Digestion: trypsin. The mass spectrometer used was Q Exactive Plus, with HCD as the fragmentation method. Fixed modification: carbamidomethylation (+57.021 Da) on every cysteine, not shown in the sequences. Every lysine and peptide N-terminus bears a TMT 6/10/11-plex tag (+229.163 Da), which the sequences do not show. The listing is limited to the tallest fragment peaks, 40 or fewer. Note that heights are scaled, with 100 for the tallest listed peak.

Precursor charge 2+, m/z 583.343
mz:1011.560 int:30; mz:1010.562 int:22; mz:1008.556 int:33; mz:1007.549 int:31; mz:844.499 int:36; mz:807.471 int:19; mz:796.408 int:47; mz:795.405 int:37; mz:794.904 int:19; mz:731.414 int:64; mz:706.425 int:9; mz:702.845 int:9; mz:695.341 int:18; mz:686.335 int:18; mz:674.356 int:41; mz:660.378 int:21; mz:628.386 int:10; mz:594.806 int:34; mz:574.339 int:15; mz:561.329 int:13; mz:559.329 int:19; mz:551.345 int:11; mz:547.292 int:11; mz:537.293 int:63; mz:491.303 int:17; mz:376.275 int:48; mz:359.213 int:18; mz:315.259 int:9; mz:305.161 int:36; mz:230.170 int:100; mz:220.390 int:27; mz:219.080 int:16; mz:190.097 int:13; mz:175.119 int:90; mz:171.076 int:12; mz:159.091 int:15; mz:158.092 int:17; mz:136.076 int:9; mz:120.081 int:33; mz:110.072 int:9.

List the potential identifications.
ETSLAIFR (very strong, 99%)

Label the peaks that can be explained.
- F immonium, 120.081
- y1-NH3, 158.092
- y1, 175.119
- whole tag, 230.170
- y2-NH3, 305.161
- b1, 359.213
- b3, 547.292
- parent-H2O^2+, 574.339
- b4, 660.378
- y6, 706.425
- b5, 731.414
- y7, 807.471
- b6, 844.499

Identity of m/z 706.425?
m/z 706.425, ion y6, the last 6 residues (SLAIFR), charge 1+.